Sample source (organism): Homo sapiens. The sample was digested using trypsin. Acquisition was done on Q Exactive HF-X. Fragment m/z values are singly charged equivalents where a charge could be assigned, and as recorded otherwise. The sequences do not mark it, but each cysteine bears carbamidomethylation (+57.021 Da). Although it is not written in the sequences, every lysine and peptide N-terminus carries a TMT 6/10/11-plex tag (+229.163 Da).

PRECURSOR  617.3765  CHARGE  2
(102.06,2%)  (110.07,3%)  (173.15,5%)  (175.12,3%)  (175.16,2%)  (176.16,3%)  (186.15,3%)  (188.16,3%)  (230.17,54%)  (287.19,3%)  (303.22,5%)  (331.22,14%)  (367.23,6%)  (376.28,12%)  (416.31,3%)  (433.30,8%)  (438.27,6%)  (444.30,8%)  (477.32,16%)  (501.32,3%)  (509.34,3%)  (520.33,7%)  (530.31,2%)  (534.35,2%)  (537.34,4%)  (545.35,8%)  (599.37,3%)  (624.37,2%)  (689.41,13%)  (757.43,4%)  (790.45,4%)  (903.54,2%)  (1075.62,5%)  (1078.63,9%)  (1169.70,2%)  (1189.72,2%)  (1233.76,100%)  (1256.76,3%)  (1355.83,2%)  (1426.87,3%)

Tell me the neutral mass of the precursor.
Neutral mass = 2 × (m/z − 1.00728) = 1232.738 Da.

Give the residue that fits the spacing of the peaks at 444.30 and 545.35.
The gap equals 101.05 and corresponds to threonine (T), which has a residue mass of 101.05.

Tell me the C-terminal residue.
Lysine [K].

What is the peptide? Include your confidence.
1. TITPDTK - 0.99

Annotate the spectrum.
  230.17 whole tag
  303.22 a1
  331.22 b1
  376.28 y1
  416.31 a2
  444.30 b2
  477.32 y2
  545.35 b3
  689.41 y4
  757.43 b5
  790.45 y5
  903.54 y6

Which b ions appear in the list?
b1, b2, b3 and b5.